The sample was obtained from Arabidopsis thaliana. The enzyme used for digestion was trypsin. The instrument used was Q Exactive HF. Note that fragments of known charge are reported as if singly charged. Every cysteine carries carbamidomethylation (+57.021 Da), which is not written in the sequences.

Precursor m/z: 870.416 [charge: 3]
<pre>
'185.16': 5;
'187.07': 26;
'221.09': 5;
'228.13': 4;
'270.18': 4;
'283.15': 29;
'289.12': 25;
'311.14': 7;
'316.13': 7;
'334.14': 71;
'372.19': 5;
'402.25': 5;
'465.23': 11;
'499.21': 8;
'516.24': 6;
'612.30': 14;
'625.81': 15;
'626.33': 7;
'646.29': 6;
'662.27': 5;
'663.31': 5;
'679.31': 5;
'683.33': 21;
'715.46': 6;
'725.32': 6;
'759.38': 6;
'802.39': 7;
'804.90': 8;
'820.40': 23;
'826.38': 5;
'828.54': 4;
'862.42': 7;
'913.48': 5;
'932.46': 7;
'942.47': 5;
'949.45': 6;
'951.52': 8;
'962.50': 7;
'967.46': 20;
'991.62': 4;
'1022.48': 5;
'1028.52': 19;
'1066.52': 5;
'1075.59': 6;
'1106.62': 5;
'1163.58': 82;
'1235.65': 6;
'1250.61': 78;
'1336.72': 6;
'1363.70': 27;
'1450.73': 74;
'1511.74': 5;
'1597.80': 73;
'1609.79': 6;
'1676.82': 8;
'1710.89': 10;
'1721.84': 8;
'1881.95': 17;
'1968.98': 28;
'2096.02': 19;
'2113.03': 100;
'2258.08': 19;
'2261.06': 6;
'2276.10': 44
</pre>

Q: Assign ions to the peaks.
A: b(2) 187.07; internal YG 221.09; internal NL 228.13; internal FY-CO 283.15; internal FY 311.14; b(3)-H2O 316.13; b(3) 334.14; internal SGNL 372.19; y(5) 465.23; y(6) 612.30; y(12)++ 625.81; y(7) 683.33; y(8)-H2O 802.39; y(8) 820.40; y(9)-H2O 949.45; y(9) 967.46; y(20)++ 1028.52; y(10) 1066.52; y(11) 1163.58; y(12) 1250.61; y(13) 1363.70; y(14) 1450.73; y(15) 1597.80; y(16) 1710.89; y(18) 1881.95; y(19) 1968.98; y(21)-NH3 2096.02; y(21) 2113.03; y(22)-H2O 2258.08; y(22) 2276.10

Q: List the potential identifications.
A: DAFYGSSGNLFSISPVFHAFSSSGK (99%)

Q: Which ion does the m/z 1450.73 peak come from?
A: You are looking at y(14) at m/z 1450.73, which corresponds to the last 14 residues (SISPVFHAFSSSGK), charge 1+.

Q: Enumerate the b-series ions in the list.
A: b2 and b3.

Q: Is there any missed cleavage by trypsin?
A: There are none.